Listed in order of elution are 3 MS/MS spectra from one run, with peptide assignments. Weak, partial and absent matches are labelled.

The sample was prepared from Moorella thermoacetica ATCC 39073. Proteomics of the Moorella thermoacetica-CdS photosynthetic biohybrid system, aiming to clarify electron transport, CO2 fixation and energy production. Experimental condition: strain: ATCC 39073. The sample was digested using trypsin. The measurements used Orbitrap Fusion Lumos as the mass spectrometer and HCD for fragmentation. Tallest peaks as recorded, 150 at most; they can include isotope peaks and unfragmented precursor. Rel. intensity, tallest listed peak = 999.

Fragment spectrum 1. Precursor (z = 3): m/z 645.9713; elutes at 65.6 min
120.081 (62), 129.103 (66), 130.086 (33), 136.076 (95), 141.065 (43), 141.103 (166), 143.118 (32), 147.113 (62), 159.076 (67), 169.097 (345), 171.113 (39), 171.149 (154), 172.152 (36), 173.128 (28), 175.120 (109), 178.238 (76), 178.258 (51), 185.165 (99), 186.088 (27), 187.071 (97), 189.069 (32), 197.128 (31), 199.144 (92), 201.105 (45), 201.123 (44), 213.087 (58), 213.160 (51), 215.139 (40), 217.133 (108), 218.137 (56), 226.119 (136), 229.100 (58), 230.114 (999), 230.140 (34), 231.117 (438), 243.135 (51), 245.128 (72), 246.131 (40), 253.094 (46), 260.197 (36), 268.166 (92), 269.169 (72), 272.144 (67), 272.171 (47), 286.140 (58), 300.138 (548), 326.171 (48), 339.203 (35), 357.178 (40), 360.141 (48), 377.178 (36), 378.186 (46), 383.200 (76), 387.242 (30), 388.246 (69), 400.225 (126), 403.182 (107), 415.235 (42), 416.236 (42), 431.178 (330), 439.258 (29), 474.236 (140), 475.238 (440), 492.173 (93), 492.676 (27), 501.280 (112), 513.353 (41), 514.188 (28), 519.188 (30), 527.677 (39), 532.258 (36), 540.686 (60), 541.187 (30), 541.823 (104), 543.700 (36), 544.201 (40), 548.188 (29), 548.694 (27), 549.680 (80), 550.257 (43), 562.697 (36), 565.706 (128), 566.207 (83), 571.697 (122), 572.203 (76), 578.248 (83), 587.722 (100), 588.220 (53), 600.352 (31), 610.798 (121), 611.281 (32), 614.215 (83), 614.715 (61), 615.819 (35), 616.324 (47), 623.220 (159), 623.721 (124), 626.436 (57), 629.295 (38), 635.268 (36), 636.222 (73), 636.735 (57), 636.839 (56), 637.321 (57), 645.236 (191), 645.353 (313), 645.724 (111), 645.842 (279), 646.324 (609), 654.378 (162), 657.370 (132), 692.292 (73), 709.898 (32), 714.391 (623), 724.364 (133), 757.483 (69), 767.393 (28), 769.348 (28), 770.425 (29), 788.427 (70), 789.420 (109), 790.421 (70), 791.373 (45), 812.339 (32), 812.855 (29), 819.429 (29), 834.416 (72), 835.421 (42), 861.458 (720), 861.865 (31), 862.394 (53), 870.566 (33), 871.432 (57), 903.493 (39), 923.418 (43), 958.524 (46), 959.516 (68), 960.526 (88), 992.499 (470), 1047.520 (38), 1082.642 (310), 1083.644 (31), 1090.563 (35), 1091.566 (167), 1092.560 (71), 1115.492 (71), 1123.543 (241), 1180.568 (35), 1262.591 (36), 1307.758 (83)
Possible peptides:
#1 GEVISSTFDEFPEN[+0.9840]HVK [55%]
Fragment ions: 120.081: imm. F | 129.103: y1-H2O | 130.086: y1-NH3 | 147.113: y1 | 159.076: a2 | 187.071: b2 | 286.140: b3 | 724.364: y6 | 769.348: y13^2+ | 871.432: y7 | 1115.492: y9

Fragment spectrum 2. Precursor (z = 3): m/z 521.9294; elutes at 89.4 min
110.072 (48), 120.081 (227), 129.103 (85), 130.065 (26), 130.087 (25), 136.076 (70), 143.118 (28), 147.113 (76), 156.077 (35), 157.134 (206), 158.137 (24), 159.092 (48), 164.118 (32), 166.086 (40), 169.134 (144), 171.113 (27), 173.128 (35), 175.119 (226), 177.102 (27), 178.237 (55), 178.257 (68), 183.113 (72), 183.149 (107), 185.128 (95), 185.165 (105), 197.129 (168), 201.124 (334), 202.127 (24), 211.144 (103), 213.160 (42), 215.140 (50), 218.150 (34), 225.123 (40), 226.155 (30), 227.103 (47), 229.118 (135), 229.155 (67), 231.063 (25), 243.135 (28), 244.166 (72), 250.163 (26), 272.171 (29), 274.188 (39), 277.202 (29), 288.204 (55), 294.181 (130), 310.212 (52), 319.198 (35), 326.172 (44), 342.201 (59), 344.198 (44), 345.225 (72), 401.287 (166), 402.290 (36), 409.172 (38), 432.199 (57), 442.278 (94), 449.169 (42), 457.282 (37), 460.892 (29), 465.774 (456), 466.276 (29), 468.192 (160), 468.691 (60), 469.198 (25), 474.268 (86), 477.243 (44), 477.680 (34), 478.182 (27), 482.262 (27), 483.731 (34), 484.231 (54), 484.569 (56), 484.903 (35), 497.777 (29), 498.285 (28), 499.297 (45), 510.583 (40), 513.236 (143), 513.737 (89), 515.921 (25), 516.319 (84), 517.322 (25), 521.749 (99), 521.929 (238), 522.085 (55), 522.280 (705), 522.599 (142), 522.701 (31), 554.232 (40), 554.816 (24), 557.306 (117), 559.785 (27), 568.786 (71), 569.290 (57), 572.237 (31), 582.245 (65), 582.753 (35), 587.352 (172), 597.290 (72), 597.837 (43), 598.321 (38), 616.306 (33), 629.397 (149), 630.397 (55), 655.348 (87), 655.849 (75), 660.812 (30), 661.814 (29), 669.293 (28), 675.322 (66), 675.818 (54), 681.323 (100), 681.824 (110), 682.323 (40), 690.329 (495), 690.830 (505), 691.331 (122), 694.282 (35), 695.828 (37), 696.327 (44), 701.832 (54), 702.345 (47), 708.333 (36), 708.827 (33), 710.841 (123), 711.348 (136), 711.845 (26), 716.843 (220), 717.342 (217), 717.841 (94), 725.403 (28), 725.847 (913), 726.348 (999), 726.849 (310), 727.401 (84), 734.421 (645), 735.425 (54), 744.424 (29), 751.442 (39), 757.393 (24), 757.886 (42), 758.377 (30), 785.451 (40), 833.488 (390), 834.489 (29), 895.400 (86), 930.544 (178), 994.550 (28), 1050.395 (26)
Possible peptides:
#1 IAGGEGLPSDLDLLR with a calcium ion in place of two protons (+37.947 Da) (unlocalised) [90%]
Fragment ions: 157.134: a2 | 158.137: a2 13C | 175.119: y1 | 185.128: b2 | 288.204: y2 | 342.201: internal-LDL | 401.287: y3 | 402.290: y3 13C | 483.731: y8^2+ | 484.231: y14^3+ | 484.569: y14^3+ 13C | 484.903: y14^3+ 13C2 | 515.921: precursor-H2O^3+ | 516.319: y4 | 517.322: y4 13C | 521.929: precursor^3+ | 559.785: y10-H2O^2+ | 568.786: y10^2+ | 569.290: y10^2+ 13C | 598.321: b7 | 629.397: y5 | 630.397: y5 13C | 681.323: y13-H2O^2+ | 681.824: y13-H2O^2+ 13C | 682.323: y13-H2O^2+ 13C2 | 690.329: y13^2+ | 690.830: y13^2+ 13C | 691.331: y13^2+ 13C2 | 716.843: y14-H2O^2+ | 717.342: y14-H2O^2+ 13C | 717.841: y14-H2O^2+ 13C2 | 725.847: y14^2+ | 726.348: y14^2+ 13C | 726.849: y14^2+ 13C2

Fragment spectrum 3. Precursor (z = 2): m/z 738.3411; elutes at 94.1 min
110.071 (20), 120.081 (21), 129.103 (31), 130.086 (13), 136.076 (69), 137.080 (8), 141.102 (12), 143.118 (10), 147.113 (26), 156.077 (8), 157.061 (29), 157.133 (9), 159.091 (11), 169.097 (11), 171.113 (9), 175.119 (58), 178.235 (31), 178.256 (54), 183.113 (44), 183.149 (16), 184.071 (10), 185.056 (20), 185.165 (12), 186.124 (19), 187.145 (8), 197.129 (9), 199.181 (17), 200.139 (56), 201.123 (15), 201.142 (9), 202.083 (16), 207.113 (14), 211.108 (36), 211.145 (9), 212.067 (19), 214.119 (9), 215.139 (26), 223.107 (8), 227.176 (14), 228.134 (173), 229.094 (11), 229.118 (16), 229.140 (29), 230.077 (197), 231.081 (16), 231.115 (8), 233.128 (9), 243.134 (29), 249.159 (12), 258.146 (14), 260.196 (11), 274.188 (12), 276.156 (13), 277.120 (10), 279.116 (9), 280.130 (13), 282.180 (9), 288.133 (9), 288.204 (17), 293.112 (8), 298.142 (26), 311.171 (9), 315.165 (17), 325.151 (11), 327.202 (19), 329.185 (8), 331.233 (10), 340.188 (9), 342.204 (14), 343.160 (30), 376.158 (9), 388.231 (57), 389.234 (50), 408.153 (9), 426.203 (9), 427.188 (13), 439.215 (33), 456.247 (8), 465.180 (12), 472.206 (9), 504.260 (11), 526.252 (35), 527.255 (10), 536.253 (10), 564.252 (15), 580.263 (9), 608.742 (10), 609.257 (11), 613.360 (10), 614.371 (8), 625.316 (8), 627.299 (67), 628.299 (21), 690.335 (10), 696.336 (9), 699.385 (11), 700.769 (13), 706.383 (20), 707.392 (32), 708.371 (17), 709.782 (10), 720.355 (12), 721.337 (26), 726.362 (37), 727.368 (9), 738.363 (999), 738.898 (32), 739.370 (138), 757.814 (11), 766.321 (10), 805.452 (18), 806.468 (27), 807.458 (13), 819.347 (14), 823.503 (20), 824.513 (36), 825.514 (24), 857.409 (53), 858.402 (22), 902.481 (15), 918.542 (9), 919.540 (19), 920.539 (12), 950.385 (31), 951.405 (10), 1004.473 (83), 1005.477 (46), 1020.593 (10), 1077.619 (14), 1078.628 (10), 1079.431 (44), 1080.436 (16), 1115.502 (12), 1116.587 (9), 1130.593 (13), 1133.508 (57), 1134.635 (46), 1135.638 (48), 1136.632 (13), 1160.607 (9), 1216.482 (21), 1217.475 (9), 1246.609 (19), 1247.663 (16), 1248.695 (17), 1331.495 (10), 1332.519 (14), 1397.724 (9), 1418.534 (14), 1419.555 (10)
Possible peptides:
#1 N[+0.9840]NIEFMVTSYEK [50%]
#2 NN[+0.9840]IEFMVTSYEK [50%]
Fragment ions, taking the likeliest candidate: 120.081: imm. F | 129.103: y1-H2O | 130.086: y1-NH3 | 136.076: imm. Y | 137.080: imm. Y 13C | 147.113: y1 | 202.083: a2 | 212.067: b2-H2O | 230.077: b2 | 231.081: b2 13C | 258.146: y2-H2O | 276.156: y2 | 315.165: a3 | 325.151: b3-H2O | 343.160: b3 | 439.215: y3 | 472.206: b4 | 526.252: y4 | 527.255: y4 13C | 627.299: y5 | 628.299: y5 13C | 726.362: y6 | 727.368: y6 13C | 857.409: y7 | 1004.473: y8 | 1005.477: y8 13C | 1115.502: y9-H2O | 1133.508: y9 | 1246.609: y10